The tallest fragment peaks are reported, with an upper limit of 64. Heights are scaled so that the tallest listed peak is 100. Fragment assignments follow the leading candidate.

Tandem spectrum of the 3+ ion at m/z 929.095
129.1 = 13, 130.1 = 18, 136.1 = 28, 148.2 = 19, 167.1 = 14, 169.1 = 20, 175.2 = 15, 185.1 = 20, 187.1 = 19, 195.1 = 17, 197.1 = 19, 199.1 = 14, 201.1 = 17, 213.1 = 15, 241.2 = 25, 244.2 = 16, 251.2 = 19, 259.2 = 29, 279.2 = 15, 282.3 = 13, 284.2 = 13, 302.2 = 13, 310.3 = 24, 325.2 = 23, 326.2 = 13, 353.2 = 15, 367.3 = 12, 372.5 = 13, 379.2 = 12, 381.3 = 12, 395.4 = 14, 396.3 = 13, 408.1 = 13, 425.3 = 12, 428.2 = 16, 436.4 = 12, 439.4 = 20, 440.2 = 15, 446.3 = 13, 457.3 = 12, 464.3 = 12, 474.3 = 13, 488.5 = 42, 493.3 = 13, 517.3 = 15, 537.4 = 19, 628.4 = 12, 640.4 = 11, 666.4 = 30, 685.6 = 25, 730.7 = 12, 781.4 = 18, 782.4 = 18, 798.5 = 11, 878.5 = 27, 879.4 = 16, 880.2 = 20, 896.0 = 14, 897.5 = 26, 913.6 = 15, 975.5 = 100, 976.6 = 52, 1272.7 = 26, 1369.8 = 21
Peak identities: no ion series assigned
Top hit: unassigned

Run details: Species of origin: Mus musculus. Spectrometer: Orbitrap Fusion Lumos. Low-resolution MS/MS; allow 0.5 m/z on fragment masses.